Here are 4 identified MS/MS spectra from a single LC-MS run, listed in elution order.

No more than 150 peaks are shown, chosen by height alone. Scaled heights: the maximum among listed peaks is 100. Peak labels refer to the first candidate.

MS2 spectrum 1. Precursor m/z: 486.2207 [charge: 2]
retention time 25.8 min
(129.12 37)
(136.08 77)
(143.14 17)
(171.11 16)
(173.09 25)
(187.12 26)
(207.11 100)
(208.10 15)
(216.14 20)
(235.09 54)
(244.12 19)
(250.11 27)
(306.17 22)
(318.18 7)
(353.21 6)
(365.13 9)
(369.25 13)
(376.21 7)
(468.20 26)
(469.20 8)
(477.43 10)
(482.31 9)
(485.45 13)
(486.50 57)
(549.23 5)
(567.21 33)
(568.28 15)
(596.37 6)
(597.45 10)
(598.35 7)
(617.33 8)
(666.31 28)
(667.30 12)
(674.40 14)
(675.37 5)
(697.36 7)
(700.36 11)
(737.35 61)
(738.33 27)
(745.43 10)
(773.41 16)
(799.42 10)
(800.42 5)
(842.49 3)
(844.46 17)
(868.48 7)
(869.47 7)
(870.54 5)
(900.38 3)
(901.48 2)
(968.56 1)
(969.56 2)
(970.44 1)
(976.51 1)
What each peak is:
- 250.11: y2
- 365.13: y3
- 468.20: y4
- 567.21: y5
- 666.31: y6
- 737.35: y7
- 369.25: y7²⁺
- 900.38: y8
- 235.09: b2
- 306.17: b3
- 129.12: y1-H2O
- 549.23: y5-H2O
- 207.11: a2
- 477.43: precursor-H2O²⁺
- 136.08: Imm-Y
- 469.20: y4 isotope
- 568.28: y5 isotope
- 667.30: y6 isotope
- 738.33: y7 isotope
What it could be:
  AYAVVCDCK (confidence 90%)

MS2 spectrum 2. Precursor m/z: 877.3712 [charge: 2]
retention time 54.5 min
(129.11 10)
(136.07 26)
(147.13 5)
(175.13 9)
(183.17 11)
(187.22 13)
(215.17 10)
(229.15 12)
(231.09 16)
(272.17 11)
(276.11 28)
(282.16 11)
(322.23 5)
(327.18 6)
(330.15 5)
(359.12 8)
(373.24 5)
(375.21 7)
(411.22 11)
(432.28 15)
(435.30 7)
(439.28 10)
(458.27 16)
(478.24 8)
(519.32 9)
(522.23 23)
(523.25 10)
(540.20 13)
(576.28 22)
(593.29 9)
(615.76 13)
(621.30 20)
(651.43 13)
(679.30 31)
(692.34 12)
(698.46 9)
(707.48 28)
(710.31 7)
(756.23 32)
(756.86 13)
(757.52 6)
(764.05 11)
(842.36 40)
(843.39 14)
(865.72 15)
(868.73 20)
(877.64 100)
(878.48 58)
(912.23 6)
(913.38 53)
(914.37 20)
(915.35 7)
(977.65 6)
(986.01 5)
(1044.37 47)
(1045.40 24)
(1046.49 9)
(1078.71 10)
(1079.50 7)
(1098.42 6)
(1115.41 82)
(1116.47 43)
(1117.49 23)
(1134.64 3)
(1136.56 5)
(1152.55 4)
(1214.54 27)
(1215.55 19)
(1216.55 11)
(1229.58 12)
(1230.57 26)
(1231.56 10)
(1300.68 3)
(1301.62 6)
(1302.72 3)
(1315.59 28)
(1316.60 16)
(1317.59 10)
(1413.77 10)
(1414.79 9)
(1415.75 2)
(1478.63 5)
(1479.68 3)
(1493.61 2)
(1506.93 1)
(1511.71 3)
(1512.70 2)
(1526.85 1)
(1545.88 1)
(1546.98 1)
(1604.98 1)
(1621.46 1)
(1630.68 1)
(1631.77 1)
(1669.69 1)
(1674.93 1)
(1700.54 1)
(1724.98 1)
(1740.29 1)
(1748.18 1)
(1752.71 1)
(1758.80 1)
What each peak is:
- 147.13: y1
- 375.21: y3
- 432.28: y4
- 519.32: y5
- 576.28: y6
- 679.30: y7
- 842.36: y8
- 913.38: y9
- 1044.37: y10
- 1115.41: y11
- 1214.54: y12
- 1315.59: y13
- 1478.63: y14
- 276.11: b3
- 439.28: b4
- 540.20: b5
- 710.31: b7
- 1493.61: b15
- 129.11: y1-H2O
- 1098.42: y11-NH3
- 522.23: b5-H2O
- 621.30: b6-H2O
- 692.34: b7-H2O
- 411.22: a4
- 136.07: Imm-Y
- 523.25: b5-H2O isotope
- 843.39: y8 isotope
- 914.37: y9 isotope
- 1045.40: y10 isotope
- 1116.47: y11 isotope
- 1215.55: y12 isotope
- 1316.60: y13 isotope
- 1479.68: y14 isotope
What it could be:
  SGMYTVAMAYCGSGNNK (confidence 90%)

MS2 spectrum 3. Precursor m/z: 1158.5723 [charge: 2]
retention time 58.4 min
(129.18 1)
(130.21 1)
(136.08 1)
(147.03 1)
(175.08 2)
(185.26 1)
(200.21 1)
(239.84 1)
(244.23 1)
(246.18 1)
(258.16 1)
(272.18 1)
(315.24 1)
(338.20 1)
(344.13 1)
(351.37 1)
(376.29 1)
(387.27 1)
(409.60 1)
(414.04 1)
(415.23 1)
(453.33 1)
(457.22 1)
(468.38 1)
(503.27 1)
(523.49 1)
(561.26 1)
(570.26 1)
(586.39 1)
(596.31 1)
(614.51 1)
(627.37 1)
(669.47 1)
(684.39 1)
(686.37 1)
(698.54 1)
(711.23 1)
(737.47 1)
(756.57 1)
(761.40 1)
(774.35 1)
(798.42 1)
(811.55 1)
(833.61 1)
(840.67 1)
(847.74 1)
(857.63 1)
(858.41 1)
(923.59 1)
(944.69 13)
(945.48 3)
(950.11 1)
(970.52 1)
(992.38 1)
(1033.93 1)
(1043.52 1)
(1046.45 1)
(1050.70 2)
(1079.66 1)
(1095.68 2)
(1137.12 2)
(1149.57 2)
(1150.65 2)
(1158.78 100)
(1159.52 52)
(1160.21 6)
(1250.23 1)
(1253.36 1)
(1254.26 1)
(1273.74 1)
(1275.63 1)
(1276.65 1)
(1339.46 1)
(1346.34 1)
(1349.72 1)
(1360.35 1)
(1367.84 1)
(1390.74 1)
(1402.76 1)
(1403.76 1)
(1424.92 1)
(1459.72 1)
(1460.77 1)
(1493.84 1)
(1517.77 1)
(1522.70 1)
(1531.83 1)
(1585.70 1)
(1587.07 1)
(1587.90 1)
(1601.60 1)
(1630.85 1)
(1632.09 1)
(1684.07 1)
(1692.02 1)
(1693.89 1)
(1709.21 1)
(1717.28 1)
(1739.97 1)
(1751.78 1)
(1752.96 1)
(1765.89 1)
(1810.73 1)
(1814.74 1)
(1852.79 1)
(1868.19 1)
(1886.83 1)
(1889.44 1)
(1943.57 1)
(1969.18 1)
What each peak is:
- 175.08: y1
- 246.18: y2
- 503.27: y5
- 857.63: y8
- 970.52: y9
- 1273.74: y12
- 1402.76: y13
- 1531.83: y14
- 1630.85: y15
- 944.69: y17²⁺
- 1050.70: y19²⁺
- 686.37: b6
- 1043.52: b9
- 1275.63: b11
- 1459.72: b13
- 1852.79: b17-H2O
- 1149.57: precursor-H2O²⁺
- 1403.76: y13 isotope
What it could be:
  LCPDTRVEETMALPQEGSLAR (confidence 90%)

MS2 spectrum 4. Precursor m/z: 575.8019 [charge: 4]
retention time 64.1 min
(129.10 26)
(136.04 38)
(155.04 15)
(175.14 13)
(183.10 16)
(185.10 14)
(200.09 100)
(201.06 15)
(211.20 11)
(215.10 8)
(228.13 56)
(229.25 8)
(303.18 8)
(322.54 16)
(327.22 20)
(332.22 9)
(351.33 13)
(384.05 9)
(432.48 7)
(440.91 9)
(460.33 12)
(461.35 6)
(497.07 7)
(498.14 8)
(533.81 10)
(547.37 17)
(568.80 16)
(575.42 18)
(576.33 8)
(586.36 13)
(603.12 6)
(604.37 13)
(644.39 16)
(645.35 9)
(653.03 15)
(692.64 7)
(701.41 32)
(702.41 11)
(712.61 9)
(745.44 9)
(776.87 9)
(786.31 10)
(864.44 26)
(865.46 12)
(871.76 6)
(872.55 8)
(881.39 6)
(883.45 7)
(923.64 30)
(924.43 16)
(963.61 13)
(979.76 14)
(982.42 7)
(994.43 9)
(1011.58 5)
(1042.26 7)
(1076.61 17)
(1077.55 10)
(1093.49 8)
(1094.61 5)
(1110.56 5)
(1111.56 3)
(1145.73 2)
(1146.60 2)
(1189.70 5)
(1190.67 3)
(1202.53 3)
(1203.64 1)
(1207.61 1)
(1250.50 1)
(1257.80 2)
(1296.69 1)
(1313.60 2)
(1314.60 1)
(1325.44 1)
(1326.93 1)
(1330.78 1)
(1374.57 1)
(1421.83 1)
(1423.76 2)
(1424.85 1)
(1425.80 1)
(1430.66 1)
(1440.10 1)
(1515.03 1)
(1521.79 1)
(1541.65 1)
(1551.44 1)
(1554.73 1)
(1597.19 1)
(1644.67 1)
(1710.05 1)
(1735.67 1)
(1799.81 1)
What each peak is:
- 332.22: y3
- 460.33: y5
- 547.37: y6
- 644.39: y7
- 701.41: y8
- 351.33: y8²⁺
- 864.44: y9
- 963.61: y10
- 1076.61: y11
- 1189.70: y12
- 1423.76: y14
- 712.61: y14²⁺
- 786.31: y15²⁺
- 923.64: y18²⁺
- 228.13: b2
- 327.22: b3
- 1111.56: b10
- 129.10: y1-H2O
- 586.36: y12-H2O²⁺
- 211.20: b2-NH3
- 200.09: a2
- 136.04: Imm-Y
- 702.41: y8 isotope
- 865.46: y9 isotope
- 1190.67: y12 isotope
- 1424.85: y14 isotope
What it could be:
  NLVQCGDFPHLLVYGPSGAGKK (confidence 90%)

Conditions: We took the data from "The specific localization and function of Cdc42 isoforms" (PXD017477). Species of origin: Homo sapiens. Conditions of this sample: strain: HEK; material: cell lysate; extract: GFP-Trap immunoprecipitation, on-bead trypsin/LysC digest; time: 2 days after transfection. Proteolysis: trypsin. MS instrument: Orbitrap Fusion | fragmentation: HCD. Expect fragment mass errors of up to 0.5 m/z.